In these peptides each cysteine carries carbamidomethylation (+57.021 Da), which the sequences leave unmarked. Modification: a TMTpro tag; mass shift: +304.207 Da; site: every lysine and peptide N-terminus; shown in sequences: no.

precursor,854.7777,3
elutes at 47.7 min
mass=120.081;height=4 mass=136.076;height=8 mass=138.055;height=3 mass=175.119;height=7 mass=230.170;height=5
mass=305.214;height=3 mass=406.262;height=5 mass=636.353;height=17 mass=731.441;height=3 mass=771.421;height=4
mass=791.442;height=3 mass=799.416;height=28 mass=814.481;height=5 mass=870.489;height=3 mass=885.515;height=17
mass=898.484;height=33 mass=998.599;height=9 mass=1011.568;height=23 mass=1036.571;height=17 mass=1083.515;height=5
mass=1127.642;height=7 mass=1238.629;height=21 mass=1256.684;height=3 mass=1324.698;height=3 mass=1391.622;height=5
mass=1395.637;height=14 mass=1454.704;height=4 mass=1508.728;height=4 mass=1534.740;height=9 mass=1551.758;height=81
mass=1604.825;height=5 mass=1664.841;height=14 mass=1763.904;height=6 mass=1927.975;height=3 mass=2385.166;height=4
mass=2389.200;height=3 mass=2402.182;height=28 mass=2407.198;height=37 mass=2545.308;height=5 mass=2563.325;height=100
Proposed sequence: TTEYVIPTDSDNEKGER
Est. probability: 99%
Close rivals: none close
Modifications: only the fixed ones
Chemical formula: C97[13C]14H178N24[15N]4O40
Intensity explained: 51%
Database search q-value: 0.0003
Precursor neutral mass: 2561.311 Da
Assigned peaks: 175.119 (y1+), 1036.571 (y6+), 1238.629 (y8+), 1454.704 (y10+), 1551.758 (y11+), 1664.841 (y12+), 1763.904 (y13+), 406.262 (b1+), 636.353 (b3+), 799.416 (b4+), 898.484 (b5+), 1011.568 (b6+), 1324.698 (b9+), 1534.740 (y11-NH3+), 771.421 (a4+), 870.489 (a5+), 136.076 (immonium Y), 305.214 (cleaved tag)

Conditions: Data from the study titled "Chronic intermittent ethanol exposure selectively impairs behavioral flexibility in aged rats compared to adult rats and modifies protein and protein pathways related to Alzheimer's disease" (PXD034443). The sample analysed here came from Rattus norvegicus. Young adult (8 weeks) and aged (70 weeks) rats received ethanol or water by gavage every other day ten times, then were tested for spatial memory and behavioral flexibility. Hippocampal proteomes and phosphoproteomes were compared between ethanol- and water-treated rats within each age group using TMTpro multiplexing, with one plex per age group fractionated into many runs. The sample: material: hippocampus; time: young adult (8 weeks old at start); tmt mix: ethanol gavage and water gavage rats; fraction: 15. For digestion, trypsin was used. Data were collected on Q Exactive HF.